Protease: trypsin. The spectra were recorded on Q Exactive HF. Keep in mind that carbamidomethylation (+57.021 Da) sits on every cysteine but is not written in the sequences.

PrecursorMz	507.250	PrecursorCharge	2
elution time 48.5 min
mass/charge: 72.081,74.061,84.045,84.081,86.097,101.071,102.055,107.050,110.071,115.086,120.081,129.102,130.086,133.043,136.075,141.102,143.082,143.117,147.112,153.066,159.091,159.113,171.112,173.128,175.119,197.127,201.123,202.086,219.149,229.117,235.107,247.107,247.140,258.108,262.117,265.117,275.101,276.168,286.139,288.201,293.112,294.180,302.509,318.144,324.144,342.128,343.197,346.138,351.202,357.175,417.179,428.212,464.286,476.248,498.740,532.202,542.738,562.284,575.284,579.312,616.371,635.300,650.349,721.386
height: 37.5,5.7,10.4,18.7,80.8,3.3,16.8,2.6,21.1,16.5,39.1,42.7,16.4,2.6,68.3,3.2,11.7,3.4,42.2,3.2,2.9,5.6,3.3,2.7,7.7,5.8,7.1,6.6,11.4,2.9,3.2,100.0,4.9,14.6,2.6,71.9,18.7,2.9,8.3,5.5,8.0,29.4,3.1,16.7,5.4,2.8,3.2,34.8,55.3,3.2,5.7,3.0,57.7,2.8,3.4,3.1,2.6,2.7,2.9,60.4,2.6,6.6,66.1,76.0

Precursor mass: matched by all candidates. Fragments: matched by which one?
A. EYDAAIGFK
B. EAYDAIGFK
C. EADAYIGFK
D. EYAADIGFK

D
Tally of matched b and y ions: 6 for A, 5 for B, 4 for C and 8 for D.

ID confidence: very high
Peak labels:
84.045	imm. E-H2O
84.081	imm. K-NH3
86.097	imm. L/I
102.055	a(1)
115.086	int AA-CO
120.081	imm. F
129.102	y(1)-H2O
130.086	y(1)-NH3
136.075	imm. Y
143.082	int AA
143.117	int IG-CO
147.112	y(1)
171.112	int IG
201.123	int DI-CO
229.117	int DI
235.107	int YA
258.108	int AAD
265.117	a(2)
275.101	b(2)-H2O
276.168	y(2)-H2O
286.139	int DIG
293.112	b(2)
294.180	y(2)
346.138	b(3)-H2O
351.202	y(3)
357.175	int ADIG
417.179	b(4)-H2O
464.286	y(4)
498.740	precursor-NH3 2+
532.202	b(5)-H2O
562.284	y(5)-NH3
579.312	y(5)
650.349	y(6)
721.386	y(7)